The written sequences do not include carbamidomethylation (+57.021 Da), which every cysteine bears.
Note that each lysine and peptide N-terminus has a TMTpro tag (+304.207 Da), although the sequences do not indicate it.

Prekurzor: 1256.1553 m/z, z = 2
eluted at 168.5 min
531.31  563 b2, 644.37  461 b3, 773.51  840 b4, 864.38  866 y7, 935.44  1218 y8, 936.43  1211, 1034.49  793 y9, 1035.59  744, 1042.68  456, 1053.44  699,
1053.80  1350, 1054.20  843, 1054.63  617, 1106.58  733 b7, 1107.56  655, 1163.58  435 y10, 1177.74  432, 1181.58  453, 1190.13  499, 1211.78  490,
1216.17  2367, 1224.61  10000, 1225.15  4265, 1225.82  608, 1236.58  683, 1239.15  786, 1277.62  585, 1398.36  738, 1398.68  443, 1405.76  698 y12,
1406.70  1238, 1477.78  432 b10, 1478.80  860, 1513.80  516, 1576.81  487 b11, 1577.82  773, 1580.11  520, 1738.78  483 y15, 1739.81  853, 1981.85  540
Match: LLLEAM[+15.9949]DELEVAFNNTNVR
Match confidence: 90%
Mods: oxidation on M6
Elemental formula: C103[13C]7H180N26[15N]2O36S
Precursor mass error: -2.0 ppm
Matched intensity: 19%
Protein: Acetyl-CoA carboxylase 1 (ACACA, Q13085)
Protein positions: 1449-1467
Neutral mass: 2510.296 Da

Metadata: Sample source (organism): Homo sapiens. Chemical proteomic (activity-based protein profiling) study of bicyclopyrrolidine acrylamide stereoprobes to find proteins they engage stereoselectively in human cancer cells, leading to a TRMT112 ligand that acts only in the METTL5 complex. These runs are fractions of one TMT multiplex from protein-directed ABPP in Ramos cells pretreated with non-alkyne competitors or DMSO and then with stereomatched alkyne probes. Conditions of this sample: strain: Ramos; material: cells; extract: streptavidin enrichment of probe-labelled proteins (protein-directed ABPP); method: TMT multiplex, MS3, Orbitrap; multiplexed conditions: DMSO or competitors FWG-1A, FWG-1B, FWG-2A, FWG-2B (50 µM, 3 h) followed by alkyne probes FWG-3A, FWG-3B, FWG-4A, FWG-4B (10 µM, 1 h); fraction: 07. Enzyme used for proteolysis: trypsin. The experiment used CID for fragmentation. Low-resolution MS/MS; allow 0.5 m/z on fragment masses.